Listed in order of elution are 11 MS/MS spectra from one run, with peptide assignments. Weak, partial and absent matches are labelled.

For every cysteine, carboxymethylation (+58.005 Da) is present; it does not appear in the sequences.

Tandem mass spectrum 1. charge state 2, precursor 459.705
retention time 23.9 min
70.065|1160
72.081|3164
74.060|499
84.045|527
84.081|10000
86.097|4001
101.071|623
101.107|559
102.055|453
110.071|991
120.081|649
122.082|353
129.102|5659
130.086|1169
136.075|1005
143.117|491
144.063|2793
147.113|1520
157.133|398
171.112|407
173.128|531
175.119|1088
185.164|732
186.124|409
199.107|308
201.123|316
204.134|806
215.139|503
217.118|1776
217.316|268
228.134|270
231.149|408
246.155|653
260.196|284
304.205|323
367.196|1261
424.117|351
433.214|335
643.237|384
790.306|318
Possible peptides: {"KFCDYGK": "85%"}
PTMs: only the fixed ones; Molecular formula: C41H59N9O13S; Calculated monoisotopic mass: 917.3953 Da; Order not fixed by the main ion series: C3-D4
What each peak is:
- K-NH3 immonium, 84.08
- a1, 101.11
- F immonium, 120.08
- y1-H2O, 129.10
- y1-NH3, 130.09
- Y immonium, 136.08
- y1, 147.11
- y2-H2O, 186.12
- y2, 204.13
- y3, 367.20
- y5, 643.24
- y6, 790.31

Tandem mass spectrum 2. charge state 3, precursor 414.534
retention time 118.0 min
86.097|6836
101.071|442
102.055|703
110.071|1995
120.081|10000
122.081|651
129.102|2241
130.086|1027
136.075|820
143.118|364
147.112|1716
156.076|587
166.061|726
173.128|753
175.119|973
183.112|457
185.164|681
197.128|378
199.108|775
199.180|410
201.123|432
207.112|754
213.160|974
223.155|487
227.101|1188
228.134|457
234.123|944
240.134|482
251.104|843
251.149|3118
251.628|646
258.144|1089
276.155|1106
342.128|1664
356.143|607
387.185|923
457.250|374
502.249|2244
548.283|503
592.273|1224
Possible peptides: {"LHPEDFPEEK selected as M+1": "99%"}
PTMs: none; Molecular formula: C56H81N13O19; Calculated monoisotopic mass: 1239.5772 Da; Order not fixed by the main ion series: L1-H2, P3-D5, P7-E8
What each peak is:
- L/I immonium, 86.10
- E immonium, 102.06
- H immonium, 110.07
- F immonium, 120.08
- y1-H2O, 129.10
- y1-NH3, 130.09
- y1, 147.11
- int. PE-CO, 199.11
- a2, 223.16
- int. PE, 227.10
- b2, 251.15
- y4++, 251.63
- y2-H2O, 258.14
- y2, 276.16
- int. PED, 342.13
- int. PEE, 356.14
- y3-H2O, 387.19
- y4, 502.25
- b5, 592.27

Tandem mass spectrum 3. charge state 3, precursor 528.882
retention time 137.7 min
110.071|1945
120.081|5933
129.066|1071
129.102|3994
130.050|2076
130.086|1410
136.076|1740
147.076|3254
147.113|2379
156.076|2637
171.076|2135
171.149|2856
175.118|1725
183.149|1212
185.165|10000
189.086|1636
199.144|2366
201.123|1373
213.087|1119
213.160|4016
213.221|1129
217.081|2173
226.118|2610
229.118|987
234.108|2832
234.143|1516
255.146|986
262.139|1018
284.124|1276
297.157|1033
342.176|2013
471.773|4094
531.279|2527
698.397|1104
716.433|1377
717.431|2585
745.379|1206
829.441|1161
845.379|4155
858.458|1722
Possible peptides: {"TDCQEGAKDMWDK": "70%"}
What each peak is:
- y1-H2O, 129.10
- y1-NH3, 130.09
- y1, 147.11
- a2, 189.09
- b2, 217.08
- y2, 262.14

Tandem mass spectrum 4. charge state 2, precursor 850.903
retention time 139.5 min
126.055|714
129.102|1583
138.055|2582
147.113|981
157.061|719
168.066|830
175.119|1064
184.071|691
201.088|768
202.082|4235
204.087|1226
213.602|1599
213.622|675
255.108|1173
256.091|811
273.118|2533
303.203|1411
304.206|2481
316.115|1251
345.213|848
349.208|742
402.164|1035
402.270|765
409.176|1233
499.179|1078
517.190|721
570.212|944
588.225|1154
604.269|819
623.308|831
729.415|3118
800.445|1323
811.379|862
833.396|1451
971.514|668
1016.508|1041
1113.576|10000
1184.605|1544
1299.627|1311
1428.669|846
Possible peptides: {"NSAEDAPSEAPTEVGVK": "99%"}
PTMs: none; Molecular formula: C70H113N19O30; Calculated monoisotopic mass: 1699.7901 Da; Order not fixed by the main ion series: N1-S2, S8-E9, P11-E13, G15-V16
What each peak is:
- y1-H2O, 129.10
- y1, 147.11
- b2-H2O, 184.07
- int. AE, 201.09
- b2, 202.08
- b3-H2O, 255.11
- b3-NH3, 256.09
- b3, 273.12
- y3, 303.20
- int. AED, 316.12
- b4, 402.16
- y4, 402.27
- b5-H2O, 499.18
- b5, 517.19
- b6-H2O, 570.21
- b6, 588.23
- y7, 729.42
- y8, 800.45
- y10, 1016.51
- y11, 1113.58
- y12, 1184.61
- y13, 1299.63
- y14, 1428.67

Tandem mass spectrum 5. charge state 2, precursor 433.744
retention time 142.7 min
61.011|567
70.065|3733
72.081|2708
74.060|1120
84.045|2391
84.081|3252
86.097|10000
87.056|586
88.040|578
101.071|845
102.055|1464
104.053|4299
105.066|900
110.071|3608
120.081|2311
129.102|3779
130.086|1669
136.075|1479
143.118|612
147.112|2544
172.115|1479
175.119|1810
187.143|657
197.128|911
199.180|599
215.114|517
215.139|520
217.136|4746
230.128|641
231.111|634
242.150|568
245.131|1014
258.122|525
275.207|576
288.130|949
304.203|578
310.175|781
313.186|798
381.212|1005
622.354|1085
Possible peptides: {"MLIQAYK": "40%"}
What each peak is:
- Q-NH3 immonium, 84.05
- K-NH3 immonium, 84.08
- L/I immonium, 86.10
- Q immonium, 101.07
- M immonium, 104.05
- y1-H2O, 129.10
- y1-NH3, 130.09
- Y immonium, 136.08
- y1, 147.11
- a2, 217.14
- int. IQ, 242.15
- b2, 245.13
- y2, 310.18
- int. IQA, 313.19
- y3, 381.21
- y5, 622.35

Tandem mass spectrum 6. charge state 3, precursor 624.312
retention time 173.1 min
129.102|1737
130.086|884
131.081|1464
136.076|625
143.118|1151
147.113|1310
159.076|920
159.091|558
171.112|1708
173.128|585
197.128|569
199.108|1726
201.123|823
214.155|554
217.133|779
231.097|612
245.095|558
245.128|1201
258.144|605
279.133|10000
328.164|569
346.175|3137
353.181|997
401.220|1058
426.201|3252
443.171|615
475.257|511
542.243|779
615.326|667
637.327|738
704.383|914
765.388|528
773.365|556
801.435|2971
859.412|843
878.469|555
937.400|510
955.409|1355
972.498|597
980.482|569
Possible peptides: {"SASVQHDTELPSEEVLK selected as M+2": "90%"}
PTMs: none; Molecular formula: C79H129N21O31; Calculated monoisotopic mass: 1867.9163 Da; Order not fixed by the main ion series: S1-A2, S3-E9, S12-L16
What each peak is:
- y1-H2O, 129.10
- y1-NH3, 130.09
- a2, 131.08
- y1, 147.11
- b2, 159.08
- int. ASV, 258.14
- y7++, 401.22
- int. PSEEV, 542.24
- y6, 704.38
- y7, 801.44
- b9-H2O, 937.40
- b9, 955.41

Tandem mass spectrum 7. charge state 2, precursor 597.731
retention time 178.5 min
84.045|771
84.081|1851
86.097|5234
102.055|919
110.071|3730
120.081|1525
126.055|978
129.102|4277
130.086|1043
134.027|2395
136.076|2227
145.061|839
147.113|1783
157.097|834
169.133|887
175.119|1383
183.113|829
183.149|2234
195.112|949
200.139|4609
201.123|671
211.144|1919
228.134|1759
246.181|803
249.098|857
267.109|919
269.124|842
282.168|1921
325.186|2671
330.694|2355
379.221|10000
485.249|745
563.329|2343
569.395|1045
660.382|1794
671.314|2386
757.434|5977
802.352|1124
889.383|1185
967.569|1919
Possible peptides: {"SGCSMGEYFR": "90%"}
PTMs: only the fixed ones; Molecular formula: C49H71N13O18S2; Calculated monoisotopic mass: 1193.4481 Da; Order not fixed by the main ion series: S1-G2, G6-E7, Y8-F9
What each peak is:
- E-H2O immonium, 84.05
- E immonium, 102.06
- F immonium, 120.08
- Y immonium, 136.08
- b2, 145.06
- y1, 175.12
- y3, 485.25
- y5, 671.31
- y6, 802.35
- y7, 889.38

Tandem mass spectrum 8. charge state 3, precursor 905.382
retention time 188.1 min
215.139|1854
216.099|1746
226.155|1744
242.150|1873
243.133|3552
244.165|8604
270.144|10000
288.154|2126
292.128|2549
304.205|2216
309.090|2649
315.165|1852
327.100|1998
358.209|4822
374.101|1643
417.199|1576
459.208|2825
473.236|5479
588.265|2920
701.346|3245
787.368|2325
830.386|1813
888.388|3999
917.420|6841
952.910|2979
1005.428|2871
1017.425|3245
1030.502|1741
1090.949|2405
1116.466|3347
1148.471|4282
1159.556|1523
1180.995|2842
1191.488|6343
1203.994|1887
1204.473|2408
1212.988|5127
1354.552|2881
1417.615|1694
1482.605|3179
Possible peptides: {"SSIEDM[Oxidation]EESDRPCEISEIDDNPK selected as M+2": "99%"}
PTMs: oxidation on M6; Molecular formula: C107H170N28O50S2; Calculated monoisotopic mass: 2711.1062 Da; Order not fixed by the main ion series: S1-I3, S9-D10, P12-C13, P22-K23
What each peak is:
- int. IE-CO, 215.14
- y2-H2O, 226.16
- int. IE, 243.13
- y2, 244.17
- b3-H2O, 270.14
- b3, 288.15
- y3, 358.21
- b4, 417.20
- y8++, 459.21
- y4, 473.24
- y5, 588.27
- y6, 701.35
- y13++, 787.37
- y7, 830.39
- y15++, 888.39
- y8, 917.42
- y16++, 952.91
- y17++, 1017.43
- y9, 1030.50
- y18++, 1090.95
- y19-CH4SO++, 1116.47
- y19++, 1148.47
- y10, 1159.56
- y20-H2O++, 1203.99
- y20-NH3++, 1204.47
- y20++, 1212.99
- y12, 1417.62

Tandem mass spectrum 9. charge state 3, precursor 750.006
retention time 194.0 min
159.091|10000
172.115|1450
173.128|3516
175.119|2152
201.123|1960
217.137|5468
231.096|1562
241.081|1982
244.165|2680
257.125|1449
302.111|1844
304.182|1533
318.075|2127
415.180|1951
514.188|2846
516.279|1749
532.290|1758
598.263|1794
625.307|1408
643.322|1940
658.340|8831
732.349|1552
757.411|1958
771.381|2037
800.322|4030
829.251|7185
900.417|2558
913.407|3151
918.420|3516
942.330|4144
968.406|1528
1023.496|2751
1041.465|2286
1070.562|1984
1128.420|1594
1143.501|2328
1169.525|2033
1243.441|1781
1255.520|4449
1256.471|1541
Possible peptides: {"HYQTIQEAGDWCVPSTEPK selected as M+1": "90%"}
PTMs: only the fixed ones; Molecular formula: C98H143N25O34S; Calculated monoisotopic mass: 2245.9950 Da; Order not fixed by the main ion series: H1-I5, A8-D10, P14-E17, P18-K19
What each peak is:
- W immonium, 159.09
- y2, 244.17
- int. PSTE, 415.18
- b5-H2O, 625.31
- b5, 643.32
- y6, 658.34
- y7, 757.41
- b6, 771.38
- b7, 900.42
- y8, 918.42
- b10, 1143.50

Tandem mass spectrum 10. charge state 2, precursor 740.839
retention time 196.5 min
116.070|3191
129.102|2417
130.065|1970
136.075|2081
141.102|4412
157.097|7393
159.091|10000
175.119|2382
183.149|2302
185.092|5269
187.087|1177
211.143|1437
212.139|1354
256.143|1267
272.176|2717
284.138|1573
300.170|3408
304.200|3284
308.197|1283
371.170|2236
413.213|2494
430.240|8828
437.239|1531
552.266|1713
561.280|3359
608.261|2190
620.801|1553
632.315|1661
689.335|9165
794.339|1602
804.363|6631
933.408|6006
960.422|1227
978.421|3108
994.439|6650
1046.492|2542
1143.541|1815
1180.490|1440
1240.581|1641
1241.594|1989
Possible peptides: {"LWADPGAQACFSR selected as M+1": "40%"}
What each peak is:
- W immonium, 159.09
- y1, 175.12
- a2, 272.18
- b2, 300.17
- y9, 994.44
- y11, 1180.49

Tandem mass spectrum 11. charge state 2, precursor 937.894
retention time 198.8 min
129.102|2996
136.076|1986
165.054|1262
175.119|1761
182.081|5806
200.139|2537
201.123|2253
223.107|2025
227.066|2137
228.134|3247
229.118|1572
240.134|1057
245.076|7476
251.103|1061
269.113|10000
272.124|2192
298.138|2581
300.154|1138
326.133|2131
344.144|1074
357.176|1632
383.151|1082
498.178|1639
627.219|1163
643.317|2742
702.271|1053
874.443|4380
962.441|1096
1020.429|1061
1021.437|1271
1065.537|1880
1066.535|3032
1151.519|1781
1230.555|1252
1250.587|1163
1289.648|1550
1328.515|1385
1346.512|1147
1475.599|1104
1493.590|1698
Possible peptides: {"EDVGDEGEEEKEFISY": "99%"}
PTMs: none; Molecular formula: C80H115N17O35; Calculated monoisotopic mass: 1873.7741 Da; Order not fixed by the main ion series: E1-D2, G4-E6, G7-E12
What each peak is:
- Y immonium, 136.08
- y1, 182.08
- int. IS, 201.12
- b2-H2O, 227.07
- b2, 245.08
- y2-H2O, 251.10
- y2, 269.11
- int. DVG, 272.12
- b3-H2O, 326.13
- b3, 344.14
- b5-H2O, 498.18
- b6-H2O, 627.22
- y10, 1230.56
- b12-H2O, 1328.52
- b12, 1346.51
- b13, 1493.59

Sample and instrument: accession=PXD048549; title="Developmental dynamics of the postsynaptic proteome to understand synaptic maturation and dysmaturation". Species listed for the study: Callithrix jacchus and Mus musculus. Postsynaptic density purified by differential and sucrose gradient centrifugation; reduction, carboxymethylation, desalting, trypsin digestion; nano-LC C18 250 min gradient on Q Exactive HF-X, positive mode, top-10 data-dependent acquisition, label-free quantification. Conditions of this sample: health: normal; time: adult; extract: postsynaptic density fraction. enzyme=trypsin. MS instrument: Q Exactive HF-X | fragmentation: HCD.